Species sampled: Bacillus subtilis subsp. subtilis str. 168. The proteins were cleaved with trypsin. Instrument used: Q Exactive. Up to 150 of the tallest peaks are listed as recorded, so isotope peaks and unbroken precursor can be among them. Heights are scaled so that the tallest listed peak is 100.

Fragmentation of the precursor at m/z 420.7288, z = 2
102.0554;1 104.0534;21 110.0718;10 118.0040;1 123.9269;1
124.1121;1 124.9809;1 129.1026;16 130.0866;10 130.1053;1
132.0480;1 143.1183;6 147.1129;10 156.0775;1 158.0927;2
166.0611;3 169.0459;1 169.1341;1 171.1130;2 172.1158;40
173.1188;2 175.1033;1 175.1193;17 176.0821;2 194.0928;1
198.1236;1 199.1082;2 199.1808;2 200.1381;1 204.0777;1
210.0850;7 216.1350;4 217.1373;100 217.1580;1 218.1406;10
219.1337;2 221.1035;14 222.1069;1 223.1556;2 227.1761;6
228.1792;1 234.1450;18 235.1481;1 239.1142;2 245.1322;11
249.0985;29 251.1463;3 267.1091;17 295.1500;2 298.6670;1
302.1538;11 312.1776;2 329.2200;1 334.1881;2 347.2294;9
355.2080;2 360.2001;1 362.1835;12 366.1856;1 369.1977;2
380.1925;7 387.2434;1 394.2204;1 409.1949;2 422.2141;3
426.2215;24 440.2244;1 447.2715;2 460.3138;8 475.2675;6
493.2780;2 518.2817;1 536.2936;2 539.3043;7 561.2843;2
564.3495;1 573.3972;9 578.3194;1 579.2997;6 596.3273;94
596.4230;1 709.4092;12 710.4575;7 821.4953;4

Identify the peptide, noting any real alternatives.
MIGLGGHR, probability 0.99

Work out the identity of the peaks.
mz,ion
175.12,y1
312.18,y2
369.20,y3
426.22,y4
539.30,y5
596.33,y6
298.67,y6(2+)
709.41,y7
355.21,y7(2+)
245.13,b2
302.15,b3
158.09,y1-NH3
295.15,y2-NH3
409.19,y4-NH3
579.30,y6-NH3
217.14,a2
143.12,IG-CO internal
171.11,IG internal
104.05,Imm-M
110.07,Imm-H
218.14,a2 isotope

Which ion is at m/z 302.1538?
m/z 302.1538 = b3; the first 3 residues (MIG), charge 1+.